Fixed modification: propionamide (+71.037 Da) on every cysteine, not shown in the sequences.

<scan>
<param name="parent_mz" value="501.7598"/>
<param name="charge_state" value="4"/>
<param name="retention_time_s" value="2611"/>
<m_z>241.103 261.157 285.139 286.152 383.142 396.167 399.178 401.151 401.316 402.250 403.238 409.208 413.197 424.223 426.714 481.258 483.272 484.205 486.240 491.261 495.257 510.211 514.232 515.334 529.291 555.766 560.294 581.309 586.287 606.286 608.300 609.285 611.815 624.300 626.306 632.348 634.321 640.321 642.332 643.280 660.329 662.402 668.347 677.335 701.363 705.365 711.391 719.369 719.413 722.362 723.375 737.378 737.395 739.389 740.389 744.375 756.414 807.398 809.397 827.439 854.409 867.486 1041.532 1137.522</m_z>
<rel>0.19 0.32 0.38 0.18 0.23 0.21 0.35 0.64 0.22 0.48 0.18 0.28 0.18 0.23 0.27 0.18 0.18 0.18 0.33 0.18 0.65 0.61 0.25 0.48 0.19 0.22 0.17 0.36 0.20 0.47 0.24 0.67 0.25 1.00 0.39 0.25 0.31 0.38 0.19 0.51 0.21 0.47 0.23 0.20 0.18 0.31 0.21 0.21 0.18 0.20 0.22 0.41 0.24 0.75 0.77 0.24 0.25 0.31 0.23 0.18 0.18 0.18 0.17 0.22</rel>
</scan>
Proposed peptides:
1. LQFHNVKPECLEAYNK [0.99]
Modifications: only the fixed ones | Precursor error: +8.3 ppm | Share of listed intensity explained: 38% | Organism: Homo sapiens | Stretches of unproven order: L1-N5, P8-C10, N15-K16
Ions assigned: 261.16 (y2); 399.18 (FHN internal); 401.15 (PEC internal); 413.20 (QFH internal); 424.22 (y3); 495.26 (y4); 514.23 (PECL internal); 606.29 (y5-18); 624.30 (y5); 634.32 (b10^2); 640.32 (b5); 643.28 (PECLE internal); 711.39 (a6); 719.37 (y6-18); 722.36 (b6-17); 737.38 (y6); 739.39 (b6); 867.49 (b7); 1137.52 (y9)

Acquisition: The sample comes from Homo sapiens. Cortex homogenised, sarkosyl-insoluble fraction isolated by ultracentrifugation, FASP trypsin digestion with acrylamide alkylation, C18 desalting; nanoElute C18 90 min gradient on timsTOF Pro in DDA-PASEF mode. Sample details: material: cerebral cortex; clinical group: chronic traumatic encephalopathy; extract: sarkosyl-insoluble fraction. The protease used was trypsin. Mass spectrometer: timsTOF Pro.